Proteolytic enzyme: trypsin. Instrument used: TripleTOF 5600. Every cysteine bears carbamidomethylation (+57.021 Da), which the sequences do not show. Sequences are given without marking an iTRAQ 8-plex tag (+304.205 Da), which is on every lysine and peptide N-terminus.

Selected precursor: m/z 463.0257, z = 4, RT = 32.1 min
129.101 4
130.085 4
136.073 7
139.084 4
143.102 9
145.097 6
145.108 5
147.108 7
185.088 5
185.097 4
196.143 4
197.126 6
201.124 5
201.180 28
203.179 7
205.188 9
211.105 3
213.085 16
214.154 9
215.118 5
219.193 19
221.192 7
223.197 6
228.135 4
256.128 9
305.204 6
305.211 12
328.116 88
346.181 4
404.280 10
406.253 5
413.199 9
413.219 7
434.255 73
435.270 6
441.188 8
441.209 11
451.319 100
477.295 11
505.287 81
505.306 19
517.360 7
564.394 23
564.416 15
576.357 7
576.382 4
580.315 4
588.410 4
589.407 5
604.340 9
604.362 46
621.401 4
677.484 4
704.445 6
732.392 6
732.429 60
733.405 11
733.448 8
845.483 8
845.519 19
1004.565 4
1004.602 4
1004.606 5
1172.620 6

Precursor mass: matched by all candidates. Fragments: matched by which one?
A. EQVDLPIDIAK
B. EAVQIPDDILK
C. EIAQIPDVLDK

Pick B, EAVQIPDDILK. Matched b and y ions per candidate: 2 for A, 10 for B and 2 for C.

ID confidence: 99%
Annotated peaks: 451.319: y1; 564.394: y2; 677.484: y3; 1004.602: y6; 434.255: b1; 505.287: b2; 604.362: b3; 732.429: b4; 845.519: b5; 1172.620: b8; 406.253: a1; 477.295: a2; 576.357: a3; 228.135: VQ internal; 328.116: PDD internal; 305.211: tag ion